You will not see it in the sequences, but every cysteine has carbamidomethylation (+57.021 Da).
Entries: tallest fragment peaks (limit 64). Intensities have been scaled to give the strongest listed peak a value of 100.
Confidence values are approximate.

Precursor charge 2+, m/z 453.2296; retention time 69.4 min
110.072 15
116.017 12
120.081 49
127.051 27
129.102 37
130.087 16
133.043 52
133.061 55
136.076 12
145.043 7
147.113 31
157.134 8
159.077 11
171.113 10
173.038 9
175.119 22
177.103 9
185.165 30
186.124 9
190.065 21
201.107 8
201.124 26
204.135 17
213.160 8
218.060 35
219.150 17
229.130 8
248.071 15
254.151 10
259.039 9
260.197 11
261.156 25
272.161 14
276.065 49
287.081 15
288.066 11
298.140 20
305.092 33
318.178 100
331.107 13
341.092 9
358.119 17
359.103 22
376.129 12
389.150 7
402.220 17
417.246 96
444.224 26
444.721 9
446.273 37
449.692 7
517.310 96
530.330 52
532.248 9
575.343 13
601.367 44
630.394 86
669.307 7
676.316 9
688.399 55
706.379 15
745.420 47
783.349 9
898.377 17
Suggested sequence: CGSAIVGGGK (0.99)
Mods: only the fixed ones; Molecular formula: C36H64N12O13S; Monoisotopic mass: 904.4437 Da; Precursor mass error: +1.1 ppm; Intensity explained: 51%; Observed mass: 904.445 Da; Residues whose order the peaks leave open: none
Ion assignments: y1 (147.113), y2 (204.135), y3 (261.156), y4 (318.178), y5 (417.246), y6 (530.330), y7 (601.367), y8 (688.399), y9 (745.420), b2 (218.060), b3 (305.092), b4 (376.129), y1-18 (129.102), y1-17 (130.087), y2-18 (186.124), b3-18 (287.081), b4-18 (358.119), a1 (133.043), a2 (190.065), precursor-18^2 (444.224), precursor-17^2 (444.721), internal SA (159.077), internal IV-28 (185.165), internal IV (213.160), internal SAI-18 (254.151), internal SAI (272.161)

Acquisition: Organism(s): Homo sapiens. Sample conditions: material: stimulated saliva; extract: LysC and trypsin digest; method: nano-LC C18 reversed phase, Q Exactive HF, top12 DDA HCD. Fragmentation | HCD.